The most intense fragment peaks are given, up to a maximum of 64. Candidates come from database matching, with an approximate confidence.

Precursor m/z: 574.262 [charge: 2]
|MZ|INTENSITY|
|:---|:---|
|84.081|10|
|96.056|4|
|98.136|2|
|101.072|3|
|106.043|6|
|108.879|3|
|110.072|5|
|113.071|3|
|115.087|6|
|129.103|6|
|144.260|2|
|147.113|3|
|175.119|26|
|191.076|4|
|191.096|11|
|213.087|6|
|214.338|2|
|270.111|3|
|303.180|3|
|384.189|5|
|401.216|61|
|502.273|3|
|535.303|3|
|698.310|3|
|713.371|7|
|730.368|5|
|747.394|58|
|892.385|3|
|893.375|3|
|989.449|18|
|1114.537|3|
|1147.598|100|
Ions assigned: 175.119 [y1]; 303.180 [y2]; 502.273 [y4]; 989.449 [y9]; 713.371 [y7-CH4SO]; 101.072 [immonium Q]
Call: TGPDGM[Oxidation]AAQQR [90%]
Formula: C44H74N16O18S
Calculated mass: 1146.5088 Da
Bonds covered: 4 of 10
Neutral mass: 1146.509 Da
Residues whose order the peaks leave open: T1-G2, P3-A7, A8-Q9

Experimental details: The sample was sourced from Streptomyces rimosus subsp. rimosus. The sample: material: cells. enzyme=trypsin. Spectra from Q Exactive HF. Fragment m/z values are singly charged equivalents where a charge could be assigned, and as recorded otherwise.